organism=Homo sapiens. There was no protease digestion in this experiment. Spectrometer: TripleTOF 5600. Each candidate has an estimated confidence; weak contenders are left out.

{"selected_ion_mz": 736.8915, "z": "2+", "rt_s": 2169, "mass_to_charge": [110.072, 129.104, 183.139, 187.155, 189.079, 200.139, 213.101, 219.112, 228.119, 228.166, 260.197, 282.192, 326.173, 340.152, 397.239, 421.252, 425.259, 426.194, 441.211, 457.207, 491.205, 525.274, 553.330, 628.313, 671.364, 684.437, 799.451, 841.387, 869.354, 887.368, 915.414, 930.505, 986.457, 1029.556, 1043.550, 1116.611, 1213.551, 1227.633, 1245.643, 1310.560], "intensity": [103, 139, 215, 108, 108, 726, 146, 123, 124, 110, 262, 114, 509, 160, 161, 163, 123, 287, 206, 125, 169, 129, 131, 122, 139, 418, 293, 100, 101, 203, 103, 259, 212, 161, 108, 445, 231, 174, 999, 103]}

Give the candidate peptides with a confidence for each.
1) NIESVMDPIDVKI, 99%

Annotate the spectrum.
| m/z | ion |
|---|---|
| 200.139 | a2 |
| 260.197 | y2 |
| 326.173 | internal-DPI |
| 340.152 | b3-NH3 |
| 426.194 | b4-H2O |
| 457.207 | internal-MDPI |
| 525.274 | b5-H2O |
| 553.330 | internal-PIDVK |
| 671.364 | b12 2+ |
| 684.437 | y6 |
| 799.451 | y7 |
| 869.354 | b8-NH3 |
| 930.505 | y8 |
| 1029.556 | y9 |
| 1116.611 | y10 |
| 1213.551 | b11 |
| 1227.633 | y11-H2O |
| 1245.643 | y11 |

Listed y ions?
y2, y6, y7, y8, y9, y10 and y11.

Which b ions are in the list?
b11 and b12.

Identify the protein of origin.
Glypican-4 (GPC4, O75487), residues 307 to 319; it is shared, with other genes numbering 1.

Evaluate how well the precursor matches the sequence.
The error is +6.3 ppm relative to the theoretical m/z of 736.8869.